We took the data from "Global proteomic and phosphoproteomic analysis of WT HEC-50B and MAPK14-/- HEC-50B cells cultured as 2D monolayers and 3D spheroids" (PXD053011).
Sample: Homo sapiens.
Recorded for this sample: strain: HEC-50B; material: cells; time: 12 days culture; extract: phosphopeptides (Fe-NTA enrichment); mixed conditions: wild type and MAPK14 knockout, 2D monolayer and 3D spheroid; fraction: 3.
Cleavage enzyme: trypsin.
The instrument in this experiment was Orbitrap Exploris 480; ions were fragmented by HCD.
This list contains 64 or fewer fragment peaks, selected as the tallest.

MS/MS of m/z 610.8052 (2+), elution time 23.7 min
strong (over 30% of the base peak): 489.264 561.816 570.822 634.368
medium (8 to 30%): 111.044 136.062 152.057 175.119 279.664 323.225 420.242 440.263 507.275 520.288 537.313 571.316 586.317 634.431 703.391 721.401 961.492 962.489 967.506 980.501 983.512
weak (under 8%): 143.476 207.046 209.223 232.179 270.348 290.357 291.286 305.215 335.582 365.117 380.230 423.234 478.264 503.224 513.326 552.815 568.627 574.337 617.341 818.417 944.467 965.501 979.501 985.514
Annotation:
mz,ion
175.119,y1+ +R
440.263,y4+ +PPA
537.313,y5+ +P
634.368,y6+ +P
420.242,b1+ +[TMTpro]-D
423.234,y4-NH3+
520.288,y5-NH3+
617.341,y6-NH3+
703.391,y7-H3PO4+
489.264,b2-H3PO4+
586.317,b3-H3PO4+
561.816,precursor-H3PO4++
305.215,whole tag
Peptide matches:
- [TMTpro]-DS[Phospho]PPPPAR (confidence 99%)
Molecular formula: C44[13C]7H83N12[15N]2O18P | Calculated mass: 1219.5923 Da | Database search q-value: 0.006 | Neutral mass: 1219.596 Da